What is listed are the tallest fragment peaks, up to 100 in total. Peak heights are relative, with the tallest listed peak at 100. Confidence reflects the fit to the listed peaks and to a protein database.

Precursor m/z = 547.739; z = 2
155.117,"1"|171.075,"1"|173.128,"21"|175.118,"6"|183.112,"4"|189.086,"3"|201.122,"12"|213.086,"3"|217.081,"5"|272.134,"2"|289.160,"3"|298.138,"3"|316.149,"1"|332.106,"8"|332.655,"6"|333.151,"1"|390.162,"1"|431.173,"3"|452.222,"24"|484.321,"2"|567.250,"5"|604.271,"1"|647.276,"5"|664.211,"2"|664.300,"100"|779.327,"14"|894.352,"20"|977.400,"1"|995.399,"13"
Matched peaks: 175.12 is y1 +R, 289.16 is y2 +N, 452.22 is y3 +Y, 567.25 is y4 +D, 664.30 is y5 +P, 332.66 is y5^2, 779.33 is y6 +D, 390.16 is y6^2, 894.35 is y7 +D, 995.40 is y8 +T, 201.12 is b2 +VT, 316.15 is b3 +D, 431.17 is b4 +D, 272.13 is y2-NH3, 647.28 is y5-NH3, 183.11 is b2-H2O, 298.14 is b3-H2O, 173.13 is a2, 189.09 is int(TD-CO), 213.09 is int(DP), 217.08 is int(TD), 332.11 is int(TDD)
Likeliest peptide: VTDDPDYNR
Match confidence: 0.99
Other candidates: n/a
Formula: C45H67N13O19
Monoisotopic mass: 1093.4676 Da
Organism: Bdellovibrio bacteriovorus
Neutral mass: 1093.463 Da
Order taken from the database: none

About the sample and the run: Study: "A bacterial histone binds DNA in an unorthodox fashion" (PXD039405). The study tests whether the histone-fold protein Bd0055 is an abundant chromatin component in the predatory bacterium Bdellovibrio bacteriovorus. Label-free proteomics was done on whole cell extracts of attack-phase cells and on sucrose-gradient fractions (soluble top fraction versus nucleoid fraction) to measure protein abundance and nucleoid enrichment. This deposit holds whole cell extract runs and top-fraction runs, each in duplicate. The sample: organism: Bdellovibrio bacteriovorus; material: cells; extract: whole cell extract; method: Q Exactive, HCD, 120 min gradient. The proteins were cleaved with trypsin. The method of fragmentation was HCD.